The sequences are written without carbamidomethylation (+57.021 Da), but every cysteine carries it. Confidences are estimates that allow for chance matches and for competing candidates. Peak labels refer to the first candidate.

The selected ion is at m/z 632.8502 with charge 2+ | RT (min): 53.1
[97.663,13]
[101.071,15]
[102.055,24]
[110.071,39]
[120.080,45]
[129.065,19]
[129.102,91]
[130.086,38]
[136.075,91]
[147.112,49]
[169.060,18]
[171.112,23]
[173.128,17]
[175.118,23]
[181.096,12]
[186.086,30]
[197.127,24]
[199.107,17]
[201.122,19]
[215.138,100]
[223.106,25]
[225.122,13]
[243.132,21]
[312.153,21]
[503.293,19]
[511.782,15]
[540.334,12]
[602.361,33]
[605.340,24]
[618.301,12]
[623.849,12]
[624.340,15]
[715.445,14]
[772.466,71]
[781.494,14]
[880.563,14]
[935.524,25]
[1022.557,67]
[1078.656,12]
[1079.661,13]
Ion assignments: 147.112 [y1 +K] | 503.293 [y4 +ERA] | 602.361 [y5 +V] | 715.445 [y6 +L] | 772.466 [y7 +G] | 935.524 [y8 +Y] | 1022.557 [y9 +S] | 511.782 [y9(2+)] | 243.132 [b2 +EI] | 129.102 [y1-H2O] | 130.086 [y1-NH3] | 201.122 [y2-NH3] | 225.122 [b2-H2O] | 312.153 [b3-H2O] | 102.055 [a1] | 215.138 [a2] | 623.849 [parent-H2O(2+)] | 624.340 [parent-NH3(2+)] | 171.112 [internal GL] | 136.075 [imm Y]
Possible peptides: {"EISYGLVERAK": "almost certain, 99%"}
Mods: none; Precursor error: +2.8 ppm; Backbone bonds with an ion: 7 of 10; Observed mass: 1263.686 Da; Residues whose order the peaks leave open: E1-I2, E8-A10

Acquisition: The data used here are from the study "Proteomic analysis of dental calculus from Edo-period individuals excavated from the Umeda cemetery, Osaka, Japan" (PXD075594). Experimental condition: organism: Homo sapiens; material: dental calculus (archaeological). Protein cleavage by trypsin. Acquisition: HCD on Q Exactive Plus.